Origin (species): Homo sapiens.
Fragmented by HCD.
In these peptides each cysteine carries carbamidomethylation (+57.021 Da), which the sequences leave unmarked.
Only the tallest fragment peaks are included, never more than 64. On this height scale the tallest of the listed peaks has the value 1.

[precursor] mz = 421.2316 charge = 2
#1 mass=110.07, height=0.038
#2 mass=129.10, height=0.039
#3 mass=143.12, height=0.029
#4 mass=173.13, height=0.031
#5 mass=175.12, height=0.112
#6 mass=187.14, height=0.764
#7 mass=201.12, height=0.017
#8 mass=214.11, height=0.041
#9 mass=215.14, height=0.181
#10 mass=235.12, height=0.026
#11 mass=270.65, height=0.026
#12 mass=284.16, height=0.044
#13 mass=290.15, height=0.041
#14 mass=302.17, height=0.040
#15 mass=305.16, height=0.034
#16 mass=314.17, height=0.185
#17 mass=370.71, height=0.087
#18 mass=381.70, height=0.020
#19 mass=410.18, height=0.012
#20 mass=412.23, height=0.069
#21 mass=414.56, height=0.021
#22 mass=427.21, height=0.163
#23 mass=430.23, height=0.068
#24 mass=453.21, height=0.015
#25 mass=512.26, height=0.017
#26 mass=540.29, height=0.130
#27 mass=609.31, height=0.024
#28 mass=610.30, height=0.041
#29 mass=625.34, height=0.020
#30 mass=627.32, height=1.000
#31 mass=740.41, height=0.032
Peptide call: TLSLHDR [99%]
Mods: none
Share of listed intensity explained: 92%
Source protein: WD repeat-containing protein 20 (WDR20, Q8TBZ3)
Organism: Homo sapiens
Residues the ladder does not order: none
Matched peaks: 110.07 immonium H, 173.13 int LS-CO, 175.12 y1, 187.14 a2, 201.12 int LS, 215.14 b2, 270.65 y4^2, 284.16 b3-H2O, 290.15 y2, 302.17 b3, 305.16 y5-H2O^2, 314.17 y5^2, 370.71 y6^2, 410.18 y3-NH3, 412.23 prec-H2O^2, 427.21 y3, 453.21 int SLHD, 540.29 y4, 609.31 y5-H2O, 610.30 y5-NH3, 627.32 y5, 740.41 y6